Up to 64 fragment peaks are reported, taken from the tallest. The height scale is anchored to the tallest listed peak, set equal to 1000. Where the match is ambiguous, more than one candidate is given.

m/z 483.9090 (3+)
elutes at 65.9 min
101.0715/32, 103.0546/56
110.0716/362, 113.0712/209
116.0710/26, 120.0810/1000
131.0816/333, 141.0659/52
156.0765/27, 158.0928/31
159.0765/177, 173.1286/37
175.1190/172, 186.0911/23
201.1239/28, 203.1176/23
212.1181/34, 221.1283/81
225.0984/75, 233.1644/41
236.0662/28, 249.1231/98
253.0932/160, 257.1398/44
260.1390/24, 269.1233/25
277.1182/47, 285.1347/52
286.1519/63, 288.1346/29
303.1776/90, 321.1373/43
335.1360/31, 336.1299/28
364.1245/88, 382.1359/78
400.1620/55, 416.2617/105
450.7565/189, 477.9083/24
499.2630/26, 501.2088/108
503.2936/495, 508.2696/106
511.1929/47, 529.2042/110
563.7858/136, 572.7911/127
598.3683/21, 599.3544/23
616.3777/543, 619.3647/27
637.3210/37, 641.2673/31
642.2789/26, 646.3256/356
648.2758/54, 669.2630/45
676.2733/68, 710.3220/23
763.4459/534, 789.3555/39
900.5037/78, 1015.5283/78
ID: GTFEDHFLSLQR
Match confidence: 99%
Modified residues: none
Elemental formula: C65H96N18O20
Error: +0.2 ppm
Backbone bonds with an ion: 10 of 11
From protein: Epidermal growth factor receptor (EGFR, P00533)
Residues: 42-53
Protein's organism: Homo sapiens
Precursor neutral mass: 1448.705 Da
Stretches of unproven order: G1-T2
Fragment assignments: 175.1190 = y1+ | 303.1776 = y2+ | 416.2617 = y3+ | 503.2936 = y4+ | 616.3777 = y5+ | 763.4459 = y6+ | 900.5037 = y7+ | 450.7565 = y7++ | 1015.5283 = y8+ | 508.2696 = y8++ | 572.7911 = y9++ | 646.3256 = y10++ | 159.0765 = b2+ | 158.0928 = y1-NH3+ | 286.1519 = y2-NH3+ | 598.3683 = y5-H2O+ | 599.3544 = y5-NH3+ | 499.2630 = y8-H2O++ | 563.7858 = y9-H2O++ | 637.3210 = y10-H2O++ | 141.0659 = b2-H2O+ | 288.1346 = b3-H2O+ | 669.2630 = b6-H2O+ | 335.1360 = b6-H2O++ | 131.0816 = a2+ | 477.9083 = p-H2O+++ | 173.1286 = internal LS-CO | 201.1239 = internal LS | 221.1283 = internal TF-CO | 225.0984 = internal DH-CO | 249.1231 = internal TF | 253.0932 = internal DH | 257.1398 = internal HF-CO | 277.1182 = internal FE | 285.1347 = internal HF | 364.1245 = internal EDH-H2O | 382.1359 = internal EDH | 400.1620 = internal DHF | 529.2042 = internal FEDH | 101.0715 = immonium Q | 110.0716 = immonium H | 120.0810 = immonium F

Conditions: Sample source (organism): Homo sapiens. Conditions of this sample: material: cells; treatment: EGF; extract: EGFR immunoprecipitate; method: AP-MS, Q Exactive. Peptides were fragmented with HCD.